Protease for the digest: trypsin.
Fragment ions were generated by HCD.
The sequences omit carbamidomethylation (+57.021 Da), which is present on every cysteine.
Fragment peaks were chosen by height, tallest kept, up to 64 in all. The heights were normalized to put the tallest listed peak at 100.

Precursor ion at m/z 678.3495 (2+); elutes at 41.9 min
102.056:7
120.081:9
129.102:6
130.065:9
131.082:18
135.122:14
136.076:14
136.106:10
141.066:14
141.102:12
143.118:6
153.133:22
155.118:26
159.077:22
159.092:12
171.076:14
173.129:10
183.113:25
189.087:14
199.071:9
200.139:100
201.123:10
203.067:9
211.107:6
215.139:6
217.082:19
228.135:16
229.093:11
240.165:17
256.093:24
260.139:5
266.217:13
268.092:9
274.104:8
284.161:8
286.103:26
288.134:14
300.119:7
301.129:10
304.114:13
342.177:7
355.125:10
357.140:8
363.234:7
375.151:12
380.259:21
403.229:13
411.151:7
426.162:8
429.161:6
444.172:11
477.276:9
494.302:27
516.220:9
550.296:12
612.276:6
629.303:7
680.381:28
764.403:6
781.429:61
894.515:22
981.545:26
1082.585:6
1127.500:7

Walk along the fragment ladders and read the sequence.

Precursor at m/z 678.3495 and 2+, hence neutral mass 1354.684 Da.

Reading from the C-terminal end, the y series starts at water plus a proton (19.018):
y1 153.133: +134.115 = K(+6.02)
y2 266.217: +113.084 = L/I
y3 380.259: +114.042 = N
y4 494.302: +114.043 = N
y5 680.381: +186.079 = W
y6 781.429: +101.048 = T
y7 894.515: +113.086 = L/I
y8 981.545: +87.030 = S
y9 1082.585: +101.040 = T
Between the last y ion and the whole peptide (MH+): 273.11 = a gap consistent with C(+57.02) + L/I, or S + W

b-ion ladder, read starting at the N-terminus, from a single proton (1.007):
b2 159.077: +158.070 = a gap consistent with A + S, or G + T
b3 274.104: +115.027 = D
b4 375.151: +101.047 = T

That gives [gap 158.070]DTSLTWNNLK[Label:13C(6)]; these steps do not settle the rest. Mass does not tell L from I, so L stands for either.

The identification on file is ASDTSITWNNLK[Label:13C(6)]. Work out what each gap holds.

- AS: calculated 158.069, observed 158.070
Its calculated mass is 1354.682 Da, and the precursor gives 1354.684.

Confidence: 99%
Peaks accounted for: 200.14 is internal-NL-CO; 781.43 is y6; 680.38 is y5; 494.30 is y4; 286.10 is internal-SDT-H2O; 981.55 is y8; 183.11 is internal-SI-H2O; 256.09 is b3-H2O; 894.52 is y7; 153.13 is y1; 159.08 is b2; 380.26 is y3; 217.08 is internal-DT; 131.08 is a2; 228.14 is internal-NL; 141.07 is b2-H2O; 288.13 is internal-TW; 171.08 is internal-TS-H2O; 135.12 is y1-H2O; 189.09 is internal-TS; 304.11 is internal-SDT; 266.22 is y2; 375.15 is b4; 159.09 is immonium W; 229.09 is internal-NN; 444.17 is b5-H2O; 136.11 is y1-NH3; 173.13 is internal-SI-CO; 301.13 is internal-WN; 201.12 is internal-SI; 199.07 is internal-DT-H2O; 516.22 is internal-TWNN; 477.28 is y4-NH3; 203.07 is internal-SD; 274.10 is b3; 357.14 is b4-H2O; 363.23 is y3-NH3; 342.18 is internal-NNL; 1082.59 is y9; 764.40 is y6-NH3; 215.14 is internal-IT; 260.14 is internal-TW-CO